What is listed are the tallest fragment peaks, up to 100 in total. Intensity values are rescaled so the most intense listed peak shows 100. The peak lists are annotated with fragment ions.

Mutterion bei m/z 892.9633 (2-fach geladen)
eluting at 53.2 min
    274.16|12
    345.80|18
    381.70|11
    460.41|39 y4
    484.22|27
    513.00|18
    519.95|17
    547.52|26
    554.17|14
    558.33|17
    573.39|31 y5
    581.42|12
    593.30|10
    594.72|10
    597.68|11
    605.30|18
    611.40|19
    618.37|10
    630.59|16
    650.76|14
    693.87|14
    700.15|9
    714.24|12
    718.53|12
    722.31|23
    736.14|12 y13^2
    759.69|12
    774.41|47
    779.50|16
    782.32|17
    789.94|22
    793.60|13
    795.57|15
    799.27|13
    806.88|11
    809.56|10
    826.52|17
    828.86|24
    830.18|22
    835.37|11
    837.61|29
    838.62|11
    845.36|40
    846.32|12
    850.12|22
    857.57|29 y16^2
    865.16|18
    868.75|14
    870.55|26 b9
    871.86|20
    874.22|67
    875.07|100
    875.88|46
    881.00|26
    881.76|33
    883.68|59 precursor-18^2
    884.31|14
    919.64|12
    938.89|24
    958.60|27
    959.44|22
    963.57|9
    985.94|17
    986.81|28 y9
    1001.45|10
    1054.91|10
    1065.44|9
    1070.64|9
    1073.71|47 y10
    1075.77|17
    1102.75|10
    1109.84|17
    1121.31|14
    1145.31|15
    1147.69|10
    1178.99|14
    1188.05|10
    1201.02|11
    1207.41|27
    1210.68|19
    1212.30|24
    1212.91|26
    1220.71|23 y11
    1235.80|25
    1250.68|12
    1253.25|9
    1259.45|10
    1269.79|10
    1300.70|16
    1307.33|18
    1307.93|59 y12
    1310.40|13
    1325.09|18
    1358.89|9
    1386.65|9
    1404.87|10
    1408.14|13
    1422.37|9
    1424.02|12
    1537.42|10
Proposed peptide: AATAYSFSADNLLTIAR
Estimated confidence: 99%
Modifications: none | Mass error: +0.9 ppm | Matched intensity: 18% | Backbone bonds with an ion: 9 of 16 | Order not shown by the fragments: A2-A4, D10-L12, T14-R17

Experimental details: Taxon: Verticillium longisporum. Sample details: strain: Vl43; material: culture supernatant (exoproteome); medium: simulated xylem medium; time: 4 days in test medium after 4 days pre-culture. Digestion was done with trypsin. Acquisition: CID on LTQ Orbitrap Velos. The fragment scans are low resolution (about ±0.5 m/z).